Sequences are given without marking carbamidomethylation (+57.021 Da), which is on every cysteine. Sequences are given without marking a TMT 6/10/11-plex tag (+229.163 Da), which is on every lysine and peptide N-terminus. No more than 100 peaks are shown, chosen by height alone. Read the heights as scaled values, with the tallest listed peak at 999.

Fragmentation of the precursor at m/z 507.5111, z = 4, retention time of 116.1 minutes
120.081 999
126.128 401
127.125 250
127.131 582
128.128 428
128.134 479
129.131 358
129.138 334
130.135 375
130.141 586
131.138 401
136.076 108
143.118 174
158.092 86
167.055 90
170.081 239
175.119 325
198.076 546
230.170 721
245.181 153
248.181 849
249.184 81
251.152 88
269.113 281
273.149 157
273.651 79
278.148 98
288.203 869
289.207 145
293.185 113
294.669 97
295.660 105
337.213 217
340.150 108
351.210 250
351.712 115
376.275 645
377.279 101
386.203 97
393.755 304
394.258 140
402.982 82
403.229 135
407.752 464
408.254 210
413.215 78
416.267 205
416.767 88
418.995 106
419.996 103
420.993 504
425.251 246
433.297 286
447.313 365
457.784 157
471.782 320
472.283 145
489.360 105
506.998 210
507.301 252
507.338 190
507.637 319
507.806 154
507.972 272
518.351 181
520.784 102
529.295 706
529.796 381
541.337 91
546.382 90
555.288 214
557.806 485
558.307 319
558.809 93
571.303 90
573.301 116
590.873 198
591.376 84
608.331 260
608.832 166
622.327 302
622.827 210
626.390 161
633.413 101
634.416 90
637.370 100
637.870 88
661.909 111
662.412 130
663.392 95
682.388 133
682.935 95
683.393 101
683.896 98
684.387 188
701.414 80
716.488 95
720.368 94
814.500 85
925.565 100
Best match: RDSLLQDGEFSM(+15.99)DLR
Confidence: high
Mods: oxidation on M12; Calculated mass: 2025.9992 Da; Share of listed intensity explained: 53%; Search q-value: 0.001; Taxon: Homo sapiens; Peptide ends: one end was not made by the enzyme; Order not shown by the fragments: R1-D2, F10-M12
Explained peaks: Imm-F 120.081, y(2) 288.203, cleaved tag 230.170, b(7)++ 529.295, tag reporter 130.141, tag reporter 127.131, b(8)++ 557.806, tag reporter 128.134, b(5)++ 407.752, tag reporter 128.128, tag reporter 131.138, tag reporter 126.128, b(7)++ iso1 529.796, tag reporter 130.135, tag reporter 129.131, tag reporter 129.138, y(1) 175.119, b(6)++ 471.782, b(8)++ iso1 558.307, b(9)++ 622.327, b(4)++ 351.210, tag reporter 127.125, b(5)++ iso1 408.254, b(9)++ iso1 622.827, b(4)-NH3 684.387, y(2) iso1 289.207, b(6)++ iso1 472.283, y(3) 403.229, y(5)-CH4SO 573.301, b(4)++ iso1 351.712, b(7)-NH3++ 520.784, b(3)++ 294.669, y(3)-NH3 386.203, y(6)-CH4SO 720.368, b(8)++ iso2 558.809, b(3)-NH3 571.303, b(2)++ 251.152, y(1)-NH3 158.092, b(5) 814.500, b(4) 701.414

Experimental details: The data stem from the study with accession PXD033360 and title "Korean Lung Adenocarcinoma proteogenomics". Organism of origin: Homo sapiens. Conditions of this sample: material: lung tissue; clinical group: never-smoker lung adenocarcinoma without EGFR or ALK alteration; extract: tryptic peptides, high-pH reversed-phase fraction, global proteome; fraction: 2. The peptides come from proteins digested with trypsin. Fragmentation: HCD; instrument: Q Exactive.